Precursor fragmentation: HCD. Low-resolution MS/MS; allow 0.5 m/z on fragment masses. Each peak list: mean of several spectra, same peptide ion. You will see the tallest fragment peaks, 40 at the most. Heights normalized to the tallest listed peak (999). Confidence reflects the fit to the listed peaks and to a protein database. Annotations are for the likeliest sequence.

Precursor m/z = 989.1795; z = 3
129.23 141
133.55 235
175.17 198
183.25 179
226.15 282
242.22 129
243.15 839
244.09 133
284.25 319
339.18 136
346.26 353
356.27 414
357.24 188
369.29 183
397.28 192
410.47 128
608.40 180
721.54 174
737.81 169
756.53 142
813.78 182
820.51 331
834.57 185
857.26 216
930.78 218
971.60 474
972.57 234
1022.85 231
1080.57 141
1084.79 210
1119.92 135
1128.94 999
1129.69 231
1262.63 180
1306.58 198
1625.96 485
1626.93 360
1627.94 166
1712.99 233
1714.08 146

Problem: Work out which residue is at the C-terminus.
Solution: R, that is, arginine.

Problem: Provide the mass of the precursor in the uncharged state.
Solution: 2964.517 Da, from (m/z − 1.00728) × 3.

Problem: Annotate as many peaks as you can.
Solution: y_1 175.17 | y_3 346.26 | y_5 608.40 | y_6 721.54 | y_7 834.57 | y_8 971.60 | y_9 1084.79 | y_14 1625.96 | y_14²⁺ 813.78 | y_15 1712.99 | y_15²⁺ 857.26 | y_16²⁺ 930.78 | y_18²⁺ 1022.85 | y_20²⁺ 1128.94 | y_23²⁺ 1262.63 | b_2 243.15 | b_3 356.27 | b_2-NH3 226.15 | b_3-NH3 339.18 | y_8 M+1 972.57 | y_14 M+1 1626.93 | y_15 M+1 1714.08

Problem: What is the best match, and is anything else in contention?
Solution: NQLSGPIPDALFSPEMALIHLLFDGNR
Posterior probability: 99%

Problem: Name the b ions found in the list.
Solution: b2 and b3.

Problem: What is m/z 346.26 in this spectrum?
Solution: It is y_3 at m/z 346.26: the last 3 residues (GNR), charge 1+.

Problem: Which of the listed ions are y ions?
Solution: y1, y3, y5, y6, y7, y8, y9, y14, y15, y16, y18, y20 and y23.